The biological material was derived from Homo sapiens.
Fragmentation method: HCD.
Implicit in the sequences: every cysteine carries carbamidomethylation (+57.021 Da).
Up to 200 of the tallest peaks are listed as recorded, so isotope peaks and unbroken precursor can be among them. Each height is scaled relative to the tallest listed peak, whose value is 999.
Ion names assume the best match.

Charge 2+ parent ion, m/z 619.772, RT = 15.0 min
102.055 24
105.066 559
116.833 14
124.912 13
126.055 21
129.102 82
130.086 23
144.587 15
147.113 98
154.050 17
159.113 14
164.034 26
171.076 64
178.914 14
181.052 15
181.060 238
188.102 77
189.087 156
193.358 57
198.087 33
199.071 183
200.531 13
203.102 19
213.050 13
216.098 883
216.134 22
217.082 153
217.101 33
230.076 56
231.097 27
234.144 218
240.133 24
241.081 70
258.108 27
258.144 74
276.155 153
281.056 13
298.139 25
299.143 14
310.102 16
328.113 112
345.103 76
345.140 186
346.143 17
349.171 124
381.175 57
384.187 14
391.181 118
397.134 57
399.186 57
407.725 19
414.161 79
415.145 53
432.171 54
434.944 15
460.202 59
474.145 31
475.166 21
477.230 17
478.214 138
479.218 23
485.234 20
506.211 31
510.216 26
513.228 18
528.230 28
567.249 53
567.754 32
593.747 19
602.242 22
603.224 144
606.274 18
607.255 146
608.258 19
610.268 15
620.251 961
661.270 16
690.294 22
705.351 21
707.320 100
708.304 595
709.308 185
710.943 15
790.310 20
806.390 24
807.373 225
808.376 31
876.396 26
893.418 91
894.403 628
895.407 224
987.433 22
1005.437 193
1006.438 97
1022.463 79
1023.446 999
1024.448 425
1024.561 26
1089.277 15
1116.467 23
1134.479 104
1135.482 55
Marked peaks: 147.113 is y1+ | 234.144 is y2+ | 349.171 is y3+ | 478.214 is y4+ | 607.255 is y5+ | 708.304 is y6+ | 807.373 is y7+ | 894.403 is y8+ | 1023.446 is y9+ | 216.098 is b2+ | 345.140 is b3+ | 432.171 is b4+ | 129.102 is y1-H2O+ | 130.086 is y1-NH3+ | 216.134 is y2-H2O+ | 460.202 is y4-H2O+ | 690.294 is y6-H2O+ | 876.396 is y8-H2O+ | 1005.437 is y9-H2O+ | 1134.479 is y10-NH3+ | 567.249 is y10-H2O++ | 198.087 is b2-H2O+ | 199.071 is b2-NH3+ | 328.113 is b3-NH3+ | 414.161 is b4-H2O+ | 415.145 is b4-NH3+ | 513.228 is b5-H2O+ | 188.102 is a2+ | 189.087 is internal ES-CO | 203.102 is internal TE-CO | 217.082 is internal ES | 231.097 is internal TE | 258.108 is internal QE | 475.166 is internal TEQ[Deamidated]D | 102.055 is Imm-E | 217.101 is b2+ iso1 | 346.143 is b3+ iso1 | 479.218 is y4+ iso1 | 567.754 is y10-H2O++ iso1 | 608.258 is y5+ iso1 | 709.308 is y6+ iso1 | 808.376 is y7+ iso1 | 895.407 is y8+ iso1 | 1006.438 is y9-H2O+ iso1 | 1024.448 is y9+ iso1 | 1135.482 is y10-NH3+ iso1
Match: SQESVTEQ[Deamidated]DSK - high, 99%
Mods: deamidation on Q8
Elemental formula: C48H79N13O25
Intensity explained: 65%
Cleavages seen: 9 of 10